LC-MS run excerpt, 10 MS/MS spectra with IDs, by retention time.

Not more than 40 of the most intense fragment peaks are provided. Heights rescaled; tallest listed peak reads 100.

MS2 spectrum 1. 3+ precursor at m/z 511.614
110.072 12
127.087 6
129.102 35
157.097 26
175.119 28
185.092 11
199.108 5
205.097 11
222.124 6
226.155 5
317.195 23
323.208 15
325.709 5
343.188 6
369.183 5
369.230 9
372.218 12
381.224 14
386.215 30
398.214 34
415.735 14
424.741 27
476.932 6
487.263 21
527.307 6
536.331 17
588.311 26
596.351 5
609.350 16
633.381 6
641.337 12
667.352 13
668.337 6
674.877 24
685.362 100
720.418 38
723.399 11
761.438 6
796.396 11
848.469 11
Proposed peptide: SPGRPPKQPTTPNR - 99%
Molecular formula: C65H109N23O20 | From protein: Delta(14)-sterol reductase (DPMN_089177, A0A9D4QYK9) | Neutral mass: 1531.820 Da | Order not shown by the fragments: G3-R4, P5-K7, P12-N13
Labelled peaks:
m/z 157.097: a2
m/z 175.119: y1
m/z 185.092: b2
m/z 199.108: int PT
m/z 226.155: int PK
m/z 323.208: int PPK
m/z 343.188: y6^2
m/z 369.183: y3-17
m/z 386.215: y3
m/z 398.214: b4
m/z 415.735: b8-18^2
m/z 424.741: b8^2
m/z 487.263: y4
m/z 588.311: y5
m/z 633.381: int PGRPPK
m/z 667.352: y6-18
m/z 668.337: y6-17
m/z 674.877: y12^2
m/z 685.362: y6
m/z 720.418: b7
m/z 723.399: y13^2
m/z 796.396: y7-17
m/z 848.469: b8

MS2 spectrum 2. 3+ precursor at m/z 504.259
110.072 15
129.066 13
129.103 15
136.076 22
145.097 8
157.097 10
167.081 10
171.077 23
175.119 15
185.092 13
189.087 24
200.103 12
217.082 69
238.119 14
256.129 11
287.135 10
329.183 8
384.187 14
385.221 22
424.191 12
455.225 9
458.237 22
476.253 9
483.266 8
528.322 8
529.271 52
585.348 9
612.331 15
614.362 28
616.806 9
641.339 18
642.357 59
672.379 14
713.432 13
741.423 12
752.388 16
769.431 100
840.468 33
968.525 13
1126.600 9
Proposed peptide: TDAPSAQAPSGPQKR - 99%
Molecular formula: C62H103N21O23 | From protein: Tyrosine-protein kinase (DPMN_083913, A0A9D3Y9P6) | Neutral mass: 1509.755 Da | Order not shown by the fragments: T1-D2, S5-A6, P12-K14
Labelled peaks:
m/z 157.097: int PS-28
m/z 167.081: int PS-18
m/z 175.119: y1
m/z 185.092: int PS
m/z 189.087: a2
m/z 200.103: int AQ
m/z 217.082: b2
m/z 238.119: int APS-18
m/z 256.129: int APS
m/z 287.135: int SAQ
m/z 384.187: int PSAQ
m/z 385.221: y7^2
m/z 455.225: int PSAQA
m/z 476.253: y9-17^2
m/z 528.322: y4
m/z 585.348: y5
m/z 612.331: y12^2
m/z 672.379: y6
m/z 769.431: y7
m/z 840.468: y8
m/z 968.525: y9
m/z 1126.600: y11

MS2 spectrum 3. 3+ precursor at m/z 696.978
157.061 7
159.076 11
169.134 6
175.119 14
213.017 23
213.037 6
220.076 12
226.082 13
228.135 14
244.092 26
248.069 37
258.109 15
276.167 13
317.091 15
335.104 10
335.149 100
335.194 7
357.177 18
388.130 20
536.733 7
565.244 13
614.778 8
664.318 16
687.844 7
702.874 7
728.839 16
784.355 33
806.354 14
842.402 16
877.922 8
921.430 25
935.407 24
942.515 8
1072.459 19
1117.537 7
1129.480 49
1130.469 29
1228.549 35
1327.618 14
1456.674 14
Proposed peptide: SC[+57.0215]SAVQEVVGHENNKDC[+57.0215]R - 99%
Molecular formula: C81H133N29O32S2 | From protein: Coronin (DPMN_056136, A0A9D4CR63) | Neutral mass: 2087.912 Da | Order not shown by the fragments: S1-C2, V5-Q6, N13-D16
Labelled peaks:
m/z 159.076: int SA
m/z 175.119: y1
m/z 220.076: a2
m/z 226.082: int EN-18
m/z 228.135: int VQ
m/z 244.092: int EN
m/z 248.069: b2
m/z 258.109: int QE
m/z 317.091: b3-18
m/z 335.104: b3
m/z 335.149: y2
m/z 357.177: int VQE
m/z 388.130: b4-18
m/z 536.733: y8^2
m/z 565.244: y9^2
m/z 614.778: y10^2
m/z 664.318: y11^2
m/z 728.839: y12^2
m/z 784.355: y13-17^2
m/z 806.354: y6
m/z 842.402: y14^2
m/z 877.922: y15^2
m/z 921.430: y16^2
m/z 935.407: y7
m/z 1072.459: y8
m/z 1129.480: y9
m/z 1228.549: y10
m/z 1327.618: y11
m/z 1456.674: y12

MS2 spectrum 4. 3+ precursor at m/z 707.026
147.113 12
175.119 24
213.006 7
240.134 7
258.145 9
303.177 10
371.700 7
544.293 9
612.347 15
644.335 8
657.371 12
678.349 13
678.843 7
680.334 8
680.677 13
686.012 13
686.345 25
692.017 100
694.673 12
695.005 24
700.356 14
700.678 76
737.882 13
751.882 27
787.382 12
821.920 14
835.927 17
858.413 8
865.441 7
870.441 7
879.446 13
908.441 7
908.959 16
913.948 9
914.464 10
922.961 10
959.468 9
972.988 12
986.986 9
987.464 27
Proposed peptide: VQRLDANIREC[+57.0215]FPASSQK - 90%
Molecular formula: C89H147N29O29S | From protein: Uncharacterized protein (DPMN_101509, A0A9D4R964) | Neutral mass: 2118.056 Da | Order not shown by the fragments: V1-D5, A6-C11, P13-A14
Labelled peaks:
m/z 147.113: y1
m/z 258.145: y2-17
m/z 612.347: b5
m/z 678.349: b11^2
m/z 751.882: b12^2
m/z 835.927: b14^2
m/z 870.441: b15-18^2
m/z 879.446: b15^2
m/z 913.948: b16-18^2
m/z 922.961: b16^2
m/z 986.986: b17^2

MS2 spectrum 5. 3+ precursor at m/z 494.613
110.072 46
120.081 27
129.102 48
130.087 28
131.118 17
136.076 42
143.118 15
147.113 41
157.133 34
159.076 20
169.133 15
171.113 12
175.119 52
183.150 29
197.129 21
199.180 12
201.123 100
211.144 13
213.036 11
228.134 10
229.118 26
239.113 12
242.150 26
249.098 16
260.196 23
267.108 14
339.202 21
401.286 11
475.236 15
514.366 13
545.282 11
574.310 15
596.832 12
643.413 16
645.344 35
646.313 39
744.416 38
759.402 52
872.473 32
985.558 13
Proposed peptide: TGLQPLQVAVHYR - 99%
Molecular formula: C67H108N20O18 | From protein: Uncharacterized protein (DPMN_097146, A0A9D4LAK5) | Neutral mass: 1480.817 Da | Order not shown by the fragments: T1-G2, L3-P5, H11-Y12
Labelled peaks:
m/z 110.072: imm H
m/z 136.076: imm Y
m/z 159.076: b2
m/z 175.119: y1
m/z 339.202: int LQP
m/z 475.236: y3
m/z 574.310: y4
m/z 645.344: y5
m/z 744.416: y6
m/z 872.473: y7
m/z 985.558: y8

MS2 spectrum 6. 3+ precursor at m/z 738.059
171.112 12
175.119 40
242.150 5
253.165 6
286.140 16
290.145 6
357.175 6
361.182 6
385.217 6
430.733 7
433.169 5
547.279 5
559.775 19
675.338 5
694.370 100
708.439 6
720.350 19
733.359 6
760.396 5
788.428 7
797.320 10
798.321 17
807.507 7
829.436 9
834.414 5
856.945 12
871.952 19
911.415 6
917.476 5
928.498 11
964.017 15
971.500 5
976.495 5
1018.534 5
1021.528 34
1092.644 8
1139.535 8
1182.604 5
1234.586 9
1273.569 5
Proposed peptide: AVDALAERVQELELQKEDR - 99%
Molecular formula: C93H158N28O34 | From protein: K Homology domain-containing protein (DPMN_129122, A0A9D4H8G3) | Neutral mass: 2211.155 Da | Order not shown by the fragments: A1-V2, A6-E11, K16-E17
Labelled peaks:
m/z 171.112: b2
m/z 175.119: y1
m/z 286.140: b3
m/z 290.145: y2
m/z 357.175: b4
m/z 385.217: int ERV
m/z 547.279: y4
m/z 675.338: y5
m/z 760.396: b14-18^2
m/z 788.428: y6
m/z 871.952: y14^2
m/z 917.476: y7
m/z 928.498: y15^2
m/z 964.017: y16^2
m/z 1021.528: y17^2
m/z 1182.604: b11

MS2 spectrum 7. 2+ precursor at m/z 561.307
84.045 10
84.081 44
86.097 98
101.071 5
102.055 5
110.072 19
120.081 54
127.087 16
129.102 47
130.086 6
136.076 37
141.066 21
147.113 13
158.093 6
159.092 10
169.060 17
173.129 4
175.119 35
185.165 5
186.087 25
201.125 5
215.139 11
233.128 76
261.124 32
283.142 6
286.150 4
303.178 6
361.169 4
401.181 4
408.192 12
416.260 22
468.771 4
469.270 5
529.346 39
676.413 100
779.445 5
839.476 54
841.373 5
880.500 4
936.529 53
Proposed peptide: ANPYFLLQR - 99%
Molecular formula: C53H80N14O13 | From protein: TBC1 domain family member 9 (DPMN_053640, A0A9D4CMH3) | Neutral mass: 1120.599 Da | Order not shown by the fragments: A1-N2
Labelled peaks:
m/z 84.045: imm Q-17
m/z 86.097: imm L/I
m/z 101.071: imm Q
m/z 120.081: imm F
m/z 136.076: imm Y
m/z 158.093: a2
m/z 169.060: b2-17
m/z 175.119: y1
m/z 186.087: b2
m/z 233.128: int PY-28
m/z 261.124: int PY
m/z 283.142: b3
m/z 286.150: y2-17
m/z 303.178: y2
m/z 408.192: int PYF
m/z 416.260: y3
m/z 468.771: y7^2
m/z 469.270: y7^2+i
m/z 529.346: y4
m/z 676.413: y5
m/z 839.476: y6
m/z 936.529: y7

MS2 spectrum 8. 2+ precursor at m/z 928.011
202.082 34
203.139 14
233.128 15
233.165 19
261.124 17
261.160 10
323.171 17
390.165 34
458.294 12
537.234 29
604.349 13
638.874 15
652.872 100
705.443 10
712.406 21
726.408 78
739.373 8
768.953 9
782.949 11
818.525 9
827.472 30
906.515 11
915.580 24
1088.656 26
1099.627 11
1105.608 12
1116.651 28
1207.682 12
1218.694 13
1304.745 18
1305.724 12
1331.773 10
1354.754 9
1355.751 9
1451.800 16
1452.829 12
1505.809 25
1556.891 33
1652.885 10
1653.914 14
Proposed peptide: SNPPQILRPIPYEFIA - 99%
Molecular formula: C88H135N21O23 | From protein: Large ribosomal subunit protein eL21 (DPMN_107316, A0A9D4QJP1) | Neutral mass: 1854.007 Da | Order not shown by the fragments: S1-N2, P4-Q5, P9-I10, P11-E13, I15-A16
Labelled peaks:
m/z 202.082: b2
m/z 203.139: y2
m/z 323.171: int PPQ
m/z 390.165: int PYE
m/z 537.234: int PYEF
m/z 705.443: int PPQILR
m/z 739.373: y6
m/z 827.472: y14^2
m/z 906.515: b8
m/z 1088.656: a10
m/z 1099.627: b10-17
m/z 1105.608: y9
m/z 1116.651: b10
m/z 1218.694: y10
m/z 1331.773: y11
m/z 1505.809: b13
m/z 1556.891: y13
m/z 1652.885: b14
m/z 1653.914: y14

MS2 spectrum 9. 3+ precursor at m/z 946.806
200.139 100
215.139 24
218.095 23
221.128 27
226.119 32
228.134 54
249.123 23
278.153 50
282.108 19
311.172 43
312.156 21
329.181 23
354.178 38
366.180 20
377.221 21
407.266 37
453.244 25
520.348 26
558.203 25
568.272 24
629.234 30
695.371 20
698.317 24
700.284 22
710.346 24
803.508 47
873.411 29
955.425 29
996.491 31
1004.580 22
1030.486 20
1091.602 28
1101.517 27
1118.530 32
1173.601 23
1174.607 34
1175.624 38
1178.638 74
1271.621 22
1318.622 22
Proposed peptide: NLTFEEISSETRLPENEVEMLVMK - 90%
Molecular formula: C122H200N30O43S2 | From protein: 26S proteasome non-ATPase regulatory subunit 13 (DPMN_040898, A0A9D4CXK3) | Neutral mass: 2837.396 Da | Order not shown by the fragments: N1-L2, F4-I7, S8-L13, P14-E19, M20-L21, M23-K24
Labelled peaks:
m/z 200.139: a2
m/z 228.134: b2
m/z 278.153: y2
m/z 311.172: y5^2
m/z 312.156: b3-17
m/z 329.181: b3
m/z 377.221: y3
m/z 996.491: y17^2
m/z 1318.622: y11

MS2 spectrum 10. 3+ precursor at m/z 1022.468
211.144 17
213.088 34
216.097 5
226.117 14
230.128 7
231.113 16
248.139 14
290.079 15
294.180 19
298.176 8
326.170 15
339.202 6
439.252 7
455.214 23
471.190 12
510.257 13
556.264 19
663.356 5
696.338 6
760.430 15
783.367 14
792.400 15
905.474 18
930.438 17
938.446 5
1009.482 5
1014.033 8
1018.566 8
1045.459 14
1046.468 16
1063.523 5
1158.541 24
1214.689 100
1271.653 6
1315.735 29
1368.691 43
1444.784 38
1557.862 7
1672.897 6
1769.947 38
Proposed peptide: GVTNTNQGSVSAEC[+57.0215]EYPLLDFSWTDFK - 90%
Molecular formula: C135H197N33O47S | From protein: Integrin alpha third immunoglobulin-like domain-containing protein (DPMN_191444, A0A9D3Y2B4) | Neutral mass: 3064.382 Da | Order not shown by the fragments: G1-Y16, T24-D25, F26-K27
Labelled peaks:
m/z 294.180: y2
m/z 510.257: y4
m/z 696.338: y5
m/z 783.367: y6
m/z 930.438: y7
m/z 1045.459: y8
m/z 1046.468: y8+i
m/z 1158.541: y9
m/z 1271.653: y10
m/z 1368.691: y11
Apparently also in the isolation window: QFPDIETPVLIEAAQFAR (2+, m/z 1023.04): y6 663.356, y7 792.400, y9 1018.566, y11 1214.689, y12 1315.735, y13 1444.784, y14 1557.862, y15 1672.897, y16 1769.947

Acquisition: Derived from Dreissena polymorpha. Hemolymph centrifuged into hemocytes (Tri-reagent extraction) and plasma (acetone precipitation); short SDS-PAGE migration, single band, trypsin digestion; nanoLC C18 90 min gradient, Q Exactive HF data-dependent Top20, spectral counting. Proteolytic enzyme: trypsin. The mass spectrometer was Q Exactive HF.